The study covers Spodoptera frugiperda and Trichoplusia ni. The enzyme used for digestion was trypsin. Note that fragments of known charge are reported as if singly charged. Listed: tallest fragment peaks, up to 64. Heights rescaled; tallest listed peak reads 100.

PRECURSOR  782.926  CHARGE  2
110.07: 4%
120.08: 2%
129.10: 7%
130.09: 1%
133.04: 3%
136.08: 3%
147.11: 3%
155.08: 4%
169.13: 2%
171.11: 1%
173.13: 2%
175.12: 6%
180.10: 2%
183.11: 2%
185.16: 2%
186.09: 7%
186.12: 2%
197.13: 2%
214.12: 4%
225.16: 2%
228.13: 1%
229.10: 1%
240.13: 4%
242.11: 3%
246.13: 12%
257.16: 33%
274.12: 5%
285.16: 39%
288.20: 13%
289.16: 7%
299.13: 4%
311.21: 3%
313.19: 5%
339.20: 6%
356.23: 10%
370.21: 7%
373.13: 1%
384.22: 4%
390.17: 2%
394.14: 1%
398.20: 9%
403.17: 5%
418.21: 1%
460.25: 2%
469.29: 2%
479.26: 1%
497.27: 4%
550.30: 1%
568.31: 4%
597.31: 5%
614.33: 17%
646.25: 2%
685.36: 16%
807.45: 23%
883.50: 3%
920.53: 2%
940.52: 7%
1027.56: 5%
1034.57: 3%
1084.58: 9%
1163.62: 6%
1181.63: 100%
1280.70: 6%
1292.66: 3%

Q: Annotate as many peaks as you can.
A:
m/z 175.12: y1 +R
m/z 289.16: y3 +GG
m/z 418.21: y4 +E
m/z 614.33: y6 +PV
m/z 685.36: y7 +A
m/z 883.50: y9 +VV
m/z 940.52: y10 +G
m/z 1027.56: y11 +S
m/z 1084.58: y12 +G
m/z 1181.63: y13 +P
m/z 1280.70: y14 +V
m/z 186.09: b3 +AGG
m/z 285.16: b4 +V
m/z 384.22: b5 +V
m/z 1163.62: y13-H2O
m/z 257.16: a4
m/z 356.23: a5
m/z 155.08: int. PG
m/z 169.13: int. VP-CO
m/z 171.11: int. VA
m/z 197.13: int. VP
m/z 214.12: int. GGV
m/z 242.11: int. PGS
m/z 299.13: int. PGSG
m/z 313.19: int. GGVV
m/z 398.20: int. PGSGV
m/z 497.27: int. PGSGVV

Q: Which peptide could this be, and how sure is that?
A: AGGVVPGSGVVAPVEGGR
Confidence in the match: confident

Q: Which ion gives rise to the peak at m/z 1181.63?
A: It is y13 at m/z 1181.63: the last 13 residues (PGSGVVAPVEGGR), charge 1+.

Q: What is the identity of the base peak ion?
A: m/z 1181.63 is identified as y13, representing the last 13 residues (PGSGVVAPVEGGR), charge 1+.

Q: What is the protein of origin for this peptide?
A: Rho guanine nucleotide exchange factor 2 isoform X2 (LOC118279249, A0A9R0EYY2, Spodoptera frugiperda), residues 219 to 236; number of other genes with the same peptide: 1.

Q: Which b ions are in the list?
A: b3, b4 and b5.